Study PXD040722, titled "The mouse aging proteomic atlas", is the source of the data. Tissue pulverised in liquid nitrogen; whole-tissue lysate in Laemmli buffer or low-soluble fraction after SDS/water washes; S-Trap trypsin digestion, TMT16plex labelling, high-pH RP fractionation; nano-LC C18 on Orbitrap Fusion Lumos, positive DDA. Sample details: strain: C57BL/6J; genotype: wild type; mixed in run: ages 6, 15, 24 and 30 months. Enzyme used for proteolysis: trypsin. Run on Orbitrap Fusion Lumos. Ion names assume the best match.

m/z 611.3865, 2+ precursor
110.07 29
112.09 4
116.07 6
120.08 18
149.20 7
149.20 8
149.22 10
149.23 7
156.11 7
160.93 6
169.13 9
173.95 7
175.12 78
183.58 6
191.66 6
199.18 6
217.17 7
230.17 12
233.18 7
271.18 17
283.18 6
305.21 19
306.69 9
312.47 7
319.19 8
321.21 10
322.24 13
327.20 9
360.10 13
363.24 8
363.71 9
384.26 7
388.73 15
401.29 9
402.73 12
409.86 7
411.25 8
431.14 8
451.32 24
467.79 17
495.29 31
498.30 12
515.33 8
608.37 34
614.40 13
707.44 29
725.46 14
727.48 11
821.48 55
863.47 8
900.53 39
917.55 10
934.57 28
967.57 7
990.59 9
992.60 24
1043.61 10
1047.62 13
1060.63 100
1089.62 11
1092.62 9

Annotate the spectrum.
175.12 y1 +R, 401.29 y3 +LI, 515.33 y4 +N, 614.40 y5 +V, 727.48 y6 +I, 495.29 b1 +[TMTpro]-W[Trp->Kynurenin], 608.37 b2 +I, 707.44 b3 +V, 821.48 b4 +N, 934.57 b5 +L, 271.18 y2-NH3, 384.26 y3-NH3, 498.30 y4-NH3, 327.20 int(IVN), 112.09 immonium R-NH3, 305.21 cleaved tag

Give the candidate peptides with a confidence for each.
[TMTpro]-W[Trp->Kynurenin]IVNLIR
Confidence: very likely

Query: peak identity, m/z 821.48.
The peak at m/z 821.48 is assigned to b4, which represents the first 4 residues (WIVN), charge 1+.